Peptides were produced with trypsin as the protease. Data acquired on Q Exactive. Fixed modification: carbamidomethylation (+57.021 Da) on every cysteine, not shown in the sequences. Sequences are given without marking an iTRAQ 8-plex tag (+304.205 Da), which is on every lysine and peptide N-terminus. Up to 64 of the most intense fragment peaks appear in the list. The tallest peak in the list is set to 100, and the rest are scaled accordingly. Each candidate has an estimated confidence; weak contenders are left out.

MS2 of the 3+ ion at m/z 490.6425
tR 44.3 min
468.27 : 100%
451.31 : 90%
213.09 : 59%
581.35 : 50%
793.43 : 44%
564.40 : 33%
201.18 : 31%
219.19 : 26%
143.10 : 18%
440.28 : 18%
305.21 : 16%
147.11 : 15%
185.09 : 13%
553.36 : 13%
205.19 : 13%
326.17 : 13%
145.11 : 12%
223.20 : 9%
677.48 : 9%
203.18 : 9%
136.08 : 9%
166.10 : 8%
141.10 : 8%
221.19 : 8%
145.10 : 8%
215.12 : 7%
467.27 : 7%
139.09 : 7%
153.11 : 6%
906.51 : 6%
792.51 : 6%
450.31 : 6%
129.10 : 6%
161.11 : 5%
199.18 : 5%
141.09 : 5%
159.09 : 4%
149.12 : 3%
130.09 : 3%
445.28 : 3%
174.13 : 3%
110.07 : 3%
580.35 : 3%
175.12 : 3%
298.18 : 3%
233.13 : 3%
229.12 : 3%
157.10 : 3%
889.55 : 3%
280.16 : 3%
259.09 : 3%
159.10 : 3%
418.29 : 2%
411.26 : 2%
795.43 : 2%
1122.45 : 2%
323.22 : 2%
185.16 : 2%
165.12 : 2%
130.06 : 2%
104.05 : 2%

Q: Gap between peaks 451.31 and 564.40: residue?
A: The observed gap, 113.09, agrees with the residue mass of leucine or isoleucine (L/I), 113.08.

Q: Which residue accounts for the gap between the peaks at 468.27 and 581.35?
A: The two peaks differ by 113.08; this matches leucine or isoleucine (L/I), residue mass 113.08.

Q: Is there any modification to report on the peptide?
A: No, none.

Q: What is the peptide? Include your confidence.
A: YLPDIIK - high

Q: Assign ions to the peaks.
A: 451.31 = y_1+, 564.40 = y_2+, 677.48 = y_3+, 792.51 = y_4+, 889.55 = y_5+, 445.28 = y_5++, 468.27 = b_1+, 581.35 = b_2+, 793.43 = b_4+, 906.51 = b_5+, 440.28 = a_1+, 553.36 = a_2+, 185.09 = internal PD-CO, 213.09 = internal PD, 229.12 = internal DI, 326.17 = internal LPD, 136.08 = imm. Y, 305.21 = whole tag

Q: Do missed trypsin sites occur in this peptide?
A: There are none.

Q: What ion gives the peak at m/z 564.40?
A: The ion y_2+ accounts for m/z 564.40: the last 2 residues (IK), charge 1+.